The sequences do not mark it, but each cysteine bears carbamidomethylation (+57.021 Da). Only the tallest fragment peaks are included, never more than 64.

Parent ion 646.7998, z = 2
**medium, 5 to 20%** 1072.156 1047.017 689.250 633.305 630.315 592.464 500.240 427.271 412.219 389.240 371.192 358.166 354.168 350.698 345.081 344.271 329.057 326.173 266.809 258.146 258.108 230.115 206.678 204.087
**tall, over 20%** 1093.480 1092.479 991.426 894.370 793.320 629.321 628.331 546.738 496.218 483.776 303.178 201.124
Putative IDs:
#1 TVTPTCNTDQR (0.99)
Molecular formula: C50H85N17O21S
Error: +1.8 ppm
Matched intensity: 54%
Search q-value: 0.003
Peak annotations: b2 (201.124), y2 (303.178), y8(2+) (496.218), y9(2+) (546.738), y5 (633.305), y6 (793.320), y7 (894.370), y8 (991.426), y9 (1092.479), y9 13C (1093.480)

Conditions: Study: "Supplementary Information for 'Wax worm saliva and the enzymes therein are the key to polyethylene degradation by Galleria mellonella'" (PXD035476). The sample was obtained from Galleria mellonella. Conditions of this sample: material: saliva; time: larva; medium: beeswax. Protease used: trypsin. The mass spectrometer used for acquisition was Q Exactive HF.